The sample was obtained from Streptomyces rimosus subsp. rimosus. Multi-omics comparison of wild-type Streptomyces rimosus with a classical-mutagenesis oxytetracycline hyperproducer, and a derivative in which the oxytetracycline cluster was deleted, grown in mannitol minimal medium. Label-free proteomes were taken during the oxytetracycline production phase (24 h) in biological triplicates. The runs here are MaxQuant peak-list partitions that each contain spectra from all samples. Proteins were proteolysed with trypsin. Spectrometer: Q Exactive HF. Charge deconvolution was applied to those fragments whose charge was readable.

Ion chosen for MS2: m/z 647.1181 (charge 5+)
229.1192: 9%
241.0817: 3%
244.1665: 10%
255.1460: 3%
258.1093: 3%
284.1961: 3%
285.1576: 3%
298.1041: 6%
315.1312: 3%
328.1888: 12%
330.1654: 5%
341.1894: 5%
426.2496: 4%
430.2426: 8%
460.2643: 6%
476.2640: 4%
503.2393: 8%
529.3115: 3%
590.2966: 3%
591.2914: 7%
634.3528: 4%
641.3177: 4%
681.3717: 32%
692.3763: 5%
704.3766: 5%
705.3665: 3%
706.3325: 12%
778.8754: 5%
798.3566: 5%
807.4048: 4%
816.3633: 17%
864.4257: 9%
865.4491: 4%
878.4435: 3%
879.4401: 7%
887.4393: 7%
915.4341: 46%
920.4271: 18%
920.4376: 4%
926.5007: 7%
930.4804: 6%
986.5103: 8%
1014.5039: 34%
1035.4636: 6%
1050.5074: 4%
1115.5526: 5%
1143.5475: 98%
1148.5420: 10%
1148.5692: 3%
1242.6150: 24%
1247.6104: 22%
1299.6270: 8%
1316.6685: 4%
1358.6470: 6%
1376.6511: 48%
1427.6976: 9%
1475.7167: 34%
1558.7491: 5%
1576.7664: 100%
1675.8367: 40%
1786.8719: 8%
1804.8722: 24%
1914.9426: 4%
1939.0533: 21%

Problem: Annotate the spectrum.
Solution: y3 460.26, y5 706.33, y7 920.43, y8 1035.46, y9 1148.54, y10 1247.61, y11 1376.65, y12 1475.72, y13 1576.77, y14 1675.84, y15 1804.87, b4 503.24, b7 816.36, b8 915.43, b9 1014.50, b10 1143.55, b11 1242.62, b12 1299.63, b13 1427.70, b14++ 778.88, y11-H2O 1358.65, y13-H2O 1558.75, y15-H2O 1786.87, y16-H2O 1914.94, b7-H2O 798.36, b12-H2O++ 641.32, a8 887.44, a9 986.51, a10 1115.55, ID internal 229.12, QE internal 258.11, VGQ internal 285.16, GQE internal 315.13, EVV internal 328.19, EVT internal 330.17

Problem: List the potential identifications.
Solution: HIDHPSEVVEVGQEVTVEVLDVDMDRER
Assignment confidence: firm
Other contenders: none found

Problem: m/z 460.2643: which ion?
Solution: m/z: 460.2643 | Ion: y3 | Description: the last 3 residues (RER), charge 1+